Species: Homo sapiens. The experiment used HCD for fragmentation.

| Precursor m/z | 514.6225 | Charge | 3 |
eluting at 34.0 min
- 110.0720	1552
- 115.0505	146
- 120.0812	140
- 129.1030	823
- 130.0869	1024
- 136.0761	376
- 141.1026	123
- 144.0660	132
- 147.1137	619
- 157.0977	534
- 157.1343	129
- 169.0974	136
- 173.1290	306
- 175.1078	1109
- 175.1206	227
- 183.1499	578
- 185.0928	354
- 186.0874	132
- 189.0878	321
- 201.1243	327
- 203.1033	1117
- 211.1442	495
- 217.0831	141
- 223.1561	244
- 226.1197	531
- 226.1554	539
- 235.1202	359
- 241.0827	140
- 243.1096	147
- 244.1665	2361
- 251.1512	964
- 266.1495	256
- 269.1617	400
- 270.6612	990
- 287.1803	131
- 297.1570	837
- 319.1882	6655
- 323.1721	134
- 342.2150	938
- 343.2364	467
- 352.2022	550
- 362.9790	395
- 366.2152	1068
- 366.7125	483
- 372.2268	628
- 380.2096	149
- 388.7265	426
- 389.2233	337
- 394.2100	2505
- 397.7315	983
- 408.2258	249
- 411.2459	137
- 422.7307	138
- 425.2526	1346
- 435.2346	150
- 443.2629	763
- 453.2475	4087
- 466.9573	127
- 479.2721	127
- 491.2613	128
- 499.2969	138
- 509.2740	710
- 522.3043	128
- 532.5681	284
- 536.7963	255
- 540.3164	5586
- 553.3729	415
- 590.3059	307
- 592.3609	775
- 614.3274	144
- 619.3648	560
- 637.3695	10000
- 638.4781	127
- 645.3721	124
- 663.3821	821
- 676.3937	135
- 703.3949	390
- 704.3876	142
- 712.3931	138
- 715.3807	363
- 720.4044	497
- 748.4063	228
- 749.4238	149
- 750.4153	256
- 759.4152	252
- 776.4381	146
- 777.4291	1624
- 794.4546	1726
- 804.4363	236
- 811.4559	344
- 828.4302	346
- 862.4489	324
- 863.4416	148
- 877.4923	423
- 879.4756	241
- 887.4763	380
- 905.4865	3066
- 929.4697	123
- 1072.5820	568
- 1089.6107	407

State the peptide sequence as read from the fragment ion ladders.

The precursor at m/z 514.6225, charge 3+, has a neutral mass of 1540.846 Da.

y series, C-terminal end first, starting from the mass of water plus a proton (19.018):
y1 147.1137: +128.0959 = K
y2 244.1665: +97.0528 = P
y ion 372.2268: +128.0603 = possibly Q, or A + G
y ion 443.2629: +71.0361 = A
y ion 540.3164: +97.0535 = P
y ion 637.3695: +97.0531 = P
y ion 879.4756: +242.1061 = possibly N + Q
y ion 1089.6107: +210.1351 = possibly L/I + P
From the last y ion to the intact peptide (MH+): 452.24 = an unread stretch

With a proton (1.007) as the starting point, the b ladder from the N-terminus reads:
b2 203.1033: +202.0960 = possibly A + M, or T + T
b4 453.2475: +250.1442 = possibly H + L/I
b6 663.3821: +210.1346 = possibly L/I + P
b7 720.4044: +57.0223 = G
b8 777.4291: +57.0247 = G
b9 905.4865: +128.0574 = Q

Reading, N- to C-terminus: <202.0960><250.1442><210.1346>GGQPPA<128.0603>PK (unresolved stretches are given as masses).

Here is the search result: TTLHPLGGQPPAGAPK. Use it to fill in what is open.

202.0960 Da is TT, whose residues add up to 202.095.
250.1442 Da is LH, whose residues add up to 250.143.
210.1346 Da is PL, whose residues add up to 210.137.
128.0603 Da is GA, whose residues add up to 128.059.
Peptide mass: 1540.836 Da (calculated).

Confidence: 0.99
Peak annotations: 147.1137 -> y1, 244.1665 -> y2, 372.2268 -> y4, 443.2629 -> y5, 540.3164 -> y6, 270.6612 -> y6++, 637.3695 -> y7, 319.1882 -> y7++, 879.4756 -> y10, 1089.6107 -> y12, 203.1033 -> b2, 453.2475 -> b4, 663.3821 -> b6, 720.4044 -> b7, 777.4291 -> b8, 905.4865 -> b9, 614.3274 -> b13++, 129.1030 -> y1-H2O, 130.0869 -> y1-NH3, 226.1554 -> y2-H2O, 748.4063 -> y8-NH3, 862.4489 -> y10-NH3, 1072.5820 -> y12-NH3, 536.7963 -> y12-NH3++, 712.3931 -> y15-NH3++, 185.0928 -> b2-H2O, 435.2346 -> b4-H2O, 645.3721 -> b6-H2O, 759.4152 -> b8-H2O, 380.2096 -> b8-H2O++, 887.4763 -> b9-H2O, 175.1078 -> a2, 425.2526 -> a4, 877.4923 -> a9, 115.0505 -> internal GG, 141.1026 -> internal PA-CO, 169.0974 -> internal PA, 183.1499 -> internal PL-CO, 186.0874 -> internal GQ, 211.1442 -> internal PL, 223.1561 -> internal LH-CO, 226.1197 -> internal QP, 235.1202 -> internal HP, 243.1096 -> internal GGQ, 251.1512 -> internal LH, 266.1495 -> internal PPA, 297.1570 -> internal PAGA, 323.1721 -> internal QPP, 352.2022 -> internal TLH, 394.2100 -> internal QPPA, 491.2613 -> internal PPAGAP, 110.0720 -> immonium H